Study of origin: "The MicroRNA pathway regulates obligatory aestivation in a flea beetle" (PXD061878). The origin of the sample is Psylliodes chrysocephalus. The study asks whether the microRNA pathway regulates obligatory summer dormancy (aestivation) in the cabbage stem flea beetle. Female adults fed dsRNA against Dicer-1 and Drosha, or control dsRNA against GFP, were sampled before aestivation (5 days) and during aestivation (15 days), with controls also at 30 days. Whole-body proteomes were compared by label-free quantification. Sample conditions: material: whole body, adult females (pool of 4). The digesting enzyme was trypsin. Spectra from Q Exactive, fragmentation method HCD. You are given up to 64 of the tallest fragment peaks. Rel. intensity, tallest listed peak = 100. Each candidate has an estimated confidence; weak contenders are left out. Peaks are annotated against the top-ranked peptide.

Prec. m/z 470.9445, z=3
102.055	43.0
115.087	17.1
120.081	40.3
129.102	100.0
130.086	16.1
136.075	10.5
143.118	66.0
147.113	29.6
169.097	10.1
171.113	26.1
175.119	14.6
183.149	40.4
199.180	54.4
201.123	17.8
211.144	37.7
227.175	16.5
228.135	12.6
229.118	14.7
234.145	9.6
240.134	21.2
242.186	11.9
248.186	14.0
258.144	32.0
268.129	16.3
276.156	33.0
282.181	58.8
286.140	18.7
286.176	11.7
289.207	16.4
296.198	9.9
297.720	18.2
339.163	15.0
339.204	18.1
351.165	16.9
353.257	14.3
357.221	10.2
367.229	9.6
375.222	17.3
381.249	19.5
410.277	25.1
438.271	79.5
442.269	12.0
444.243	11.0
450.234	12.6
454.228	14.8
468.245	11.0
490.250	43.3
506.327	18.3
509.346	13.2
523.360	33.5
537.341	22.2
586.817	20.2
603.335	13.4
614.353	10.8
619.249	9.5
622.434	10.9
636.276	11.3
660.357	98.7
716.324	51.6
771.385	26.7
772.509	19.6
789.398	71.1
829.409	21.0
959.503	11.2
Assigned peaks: 102.055: immonium E; 129.102: y1-H2O; 130.086: y1-NH3; 147.113: y1; 242.186: b2; 258.144: y2-H2O; 268.129: internal VEG-H2O; 276.156: y2; 282.181: internal PLA; 286.140: internal VEG; 375.222: y3; 381.249: internal PLAV; 410.277: internal KPLA; 490.250: y4; 523.360: b5; 603.335: y5; 622.434: b6; 660.357: y6; 771.385: y7-H2O; 789.398: y7; 959.503: y9
Plausible peptides: {"IKPLAVEGLS[Formyl]VEK": 0.90}
Chemical formula: C64H111N15O20
Monoisotopic mass: 1409.8130 Da
Precursor mass error: -0.9 ppm
Cleavages seen: 10 of 12
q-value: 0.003
Organism: Psylliodes chrysocephalus